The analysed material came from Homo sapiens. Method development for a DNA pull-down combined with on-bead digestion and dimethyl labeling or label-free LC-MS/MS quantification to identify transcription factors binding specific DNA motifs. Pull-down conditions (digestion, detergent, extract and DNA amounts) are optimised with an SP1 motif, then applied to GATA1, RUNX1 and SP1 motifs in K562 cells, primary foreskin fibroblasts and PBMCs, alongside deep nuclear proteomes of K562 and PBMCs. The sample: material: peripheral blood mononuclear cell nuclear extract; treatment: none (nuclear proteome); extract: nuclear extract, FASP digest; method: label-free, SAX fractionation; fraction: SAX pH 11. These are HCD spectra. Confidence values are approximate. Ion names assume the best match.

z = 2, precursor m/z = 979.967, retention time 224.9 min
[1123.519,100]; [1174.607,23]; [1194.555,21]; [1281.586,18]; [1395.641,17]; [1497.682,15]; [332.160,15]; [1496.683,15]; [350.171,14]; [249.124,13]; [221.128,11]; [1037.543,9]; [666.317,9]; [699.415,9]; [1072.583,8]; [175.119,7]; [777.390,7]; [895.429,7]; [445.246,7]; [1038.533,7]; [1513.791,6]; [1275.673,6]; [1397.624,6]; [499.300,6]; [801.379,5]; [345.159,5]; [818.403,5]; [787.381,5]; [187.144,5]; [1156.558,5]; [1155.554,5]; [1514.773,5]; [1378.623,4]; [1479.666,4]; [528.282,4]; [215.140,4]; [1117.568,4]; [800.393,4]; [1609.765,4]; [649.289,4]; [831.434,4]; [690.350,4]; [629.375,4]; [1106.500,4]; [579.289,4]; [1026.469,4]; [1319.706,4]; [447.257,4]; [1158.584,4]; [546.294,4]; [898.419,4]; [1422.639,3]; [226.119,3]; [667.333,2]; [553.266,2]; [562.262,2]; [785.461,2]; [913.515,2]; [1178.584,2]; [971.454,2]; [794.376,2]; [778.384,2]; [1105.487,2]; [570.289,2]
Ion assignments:
ion	m/z
y1	175.119
y4	579.289
y5	666.317
y6	794.376
y7	895.429
y8	1026.469
y9	1123.519
y9++	562.262
y10	1194.555
y11	1281.586
y12	1395.641
y13	1496.683
y14	1609.765
b2	249.124
b3	350.171
y5-NH3	649.289
y9-NH3	1106.500
y13-NH3	1479.666
b3-H2O	332.160
b4-H2O	445.246
b5-H2O	546.294
b8-H2O	818.403
a2	221.128
p-NH3++	971.454
internal-TL-CO	187.144
internal-TL	215.140
y13 isotope	1497.682
Top hit: TFTLTNSAPMTQSFQER
Confidence: 99%
Also possible: n/a
Mods: none
Calculated mass: 1957.9204 Da
Organism: Homo sapiens